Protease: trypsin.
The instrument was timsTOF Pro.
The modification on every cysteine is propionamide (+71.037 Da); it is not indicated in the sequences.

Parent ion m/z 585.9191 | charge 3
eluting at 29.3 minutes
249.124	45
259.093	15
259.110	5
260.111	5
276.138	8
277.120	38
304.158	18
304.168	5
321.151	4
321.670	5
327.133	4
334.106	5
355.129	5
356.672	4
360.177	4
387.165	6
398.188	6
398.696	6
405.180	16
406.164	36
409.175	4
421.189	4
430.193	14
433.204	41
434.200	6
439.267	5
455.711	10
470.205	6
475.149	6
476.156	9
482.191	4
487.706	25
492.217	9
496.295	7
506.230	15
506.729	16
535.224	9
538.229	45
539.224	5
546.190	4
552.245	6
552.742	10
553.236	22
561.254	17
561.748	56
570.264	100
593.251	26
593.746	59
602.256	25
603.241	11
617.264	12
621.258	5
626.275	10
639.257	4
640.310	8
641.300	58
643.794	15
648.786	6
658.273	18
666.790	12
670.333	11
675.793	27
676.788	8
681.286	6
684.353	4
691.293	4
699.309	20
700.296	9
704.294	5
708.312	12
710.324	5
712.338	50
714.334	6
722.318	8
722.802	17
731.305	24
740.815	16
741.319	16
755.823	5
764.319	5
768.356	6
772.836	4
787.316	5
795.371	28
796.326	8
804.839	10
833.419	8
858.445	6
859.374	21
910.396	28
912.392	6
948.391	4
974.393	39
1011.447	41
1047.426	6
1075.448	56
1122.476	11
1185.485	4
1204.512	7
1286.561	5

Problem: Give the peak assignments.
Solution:
ion	m/z
y2 +ER	304.158
y3 +E	433.204
y4 +H	570.264
y5 +A	641.300
y5 2+	321.151
y6 +A	712.338
y6 2+	356.672
y7 +M(ox)	859.374
y7 2+	430.193
y8 +D	974.393
y8 2+	487.706
y9 +T	1075.448
y9 2+	538.229
y10 2+ +Q	602.256
y11 2+ +F	675.793
y13 2+ +EE	804.839
b2 +FE	277.120
b3 +E	406.164
b4 +F	553.236
b5 +Q	681.286
y4-H2O	552.245
y7-CH4SO	795.371
y7-CH4SO 2+	398.188
y7-H2O 2+	421.189
y9-CH4SO	1011.447
y9-CH4SO 2+	506.230
y10-H2O	1185.485
y10-H2O 2+	593.251
y10-NH3 2+	593.746
y11-CH4SO 2+	643.794
y11-H2O 2+	666.790
y12-H2O 2+	731.305
y13-CH4SO 2+	772.836
y13-NH3 2+	796.326
b2-H2O	259.110
b4-H2O	535.224
b6-H2O	764.319
b10-CH4SO	1122.476
a2	249.124
internal EE	259.093
internal DM(ox)A	334.106
internal EFQ-H2O	387.165
internal EFQ	405.180
y9-CH4SO 2+ isotope	506.729

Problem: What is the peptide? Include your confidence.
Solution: FEEFQTDM(ox)AAHEER [99%]

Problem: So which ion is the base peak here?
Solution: For m/z 570.264, the assignment is y4: the last 4 residues (HEER), charge 1+.